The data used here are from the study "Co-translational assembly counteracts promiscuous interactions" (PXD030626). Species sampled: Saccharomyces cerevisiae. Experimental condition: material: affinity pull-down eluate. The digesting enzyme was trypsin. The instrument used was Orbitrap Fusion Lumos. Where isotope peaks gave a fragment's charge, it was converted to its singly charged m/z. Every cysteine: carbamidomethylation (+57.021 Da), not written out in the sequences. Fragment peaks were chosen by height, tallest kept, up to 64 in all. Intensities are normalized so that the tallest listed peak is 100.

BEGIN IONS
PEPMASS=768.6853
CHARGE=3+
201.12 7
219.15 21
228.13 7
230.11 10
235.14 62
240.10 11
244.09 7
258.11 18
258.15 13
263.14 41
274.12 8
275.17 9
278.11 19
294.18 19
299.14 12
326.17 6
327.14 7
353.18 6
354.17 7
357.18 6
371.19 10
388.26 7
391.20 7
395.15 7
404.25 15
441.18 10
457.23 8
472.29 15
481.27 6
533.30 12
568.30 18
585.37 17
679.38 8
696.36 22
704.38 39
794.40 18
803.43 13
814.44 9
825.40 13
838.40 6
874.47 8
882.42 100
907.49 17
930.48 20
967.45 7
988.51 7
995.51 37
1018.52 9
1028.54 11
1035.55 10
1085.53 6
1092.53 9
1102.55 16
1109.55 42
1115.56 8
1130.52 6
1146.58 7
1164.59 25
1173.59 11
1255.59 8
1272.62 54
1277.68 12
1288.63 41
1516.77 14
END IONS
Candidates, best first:
1. MEDNEPSATNINNAADDTILR - 60%
Peaks accounted for:
ion	m/z
y7+	803.43
y8+	874.47
y9+	988.51
y10-NH3+	1085.53
y10+	1102.55